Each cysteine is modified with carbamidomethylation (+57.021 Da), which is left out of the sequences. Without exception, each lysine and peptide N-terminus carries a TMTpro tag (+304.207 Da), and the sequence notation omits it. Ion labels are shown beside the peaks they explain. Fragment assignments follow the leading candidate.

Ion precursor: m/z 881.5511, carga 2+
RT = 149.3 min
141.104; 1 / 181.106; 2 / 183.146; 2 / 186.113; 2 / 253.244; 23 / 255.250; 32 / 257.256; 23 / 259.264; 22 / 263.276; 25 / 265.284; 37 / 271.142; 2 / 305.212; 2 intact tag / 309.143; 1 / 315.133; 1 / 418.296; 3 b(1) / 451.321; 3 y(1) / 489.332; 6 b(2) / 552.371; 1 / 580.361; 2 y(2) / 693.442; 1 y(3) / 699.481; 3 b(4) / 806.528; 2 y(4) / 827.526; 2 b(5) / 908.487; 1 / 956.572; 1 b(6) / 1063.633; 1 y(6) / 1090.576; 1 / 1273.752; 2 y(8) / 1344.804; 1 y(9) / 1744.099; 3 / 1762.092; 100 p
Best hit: LAPLQELIEK [very likely, 90%]
Molecular formula: C69[13C]14H142N14[15N]4O22
Theoretical neutral mass: 1761.0897 Da
Precursor error: -1.2 ppm
Matched intensity: 42%
Observed mass: 1761.088 Da
Specificity: one end was not made by the enzyme
Order not shown by the fragments: P3-L4

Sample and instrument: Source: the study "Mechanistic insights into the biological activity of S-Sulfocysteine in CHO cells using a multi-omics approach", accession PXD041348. Sample from Cricetulus griseus. Conditions of this sample: run type: fraction series; strain: CHO-K1 GS; material: cells; extract: tryptic peptides, high pH reversed-phase fraction; fraction: fraction 3. Digestion was done with trypsin. The peptides were measured on timsTOF Pro.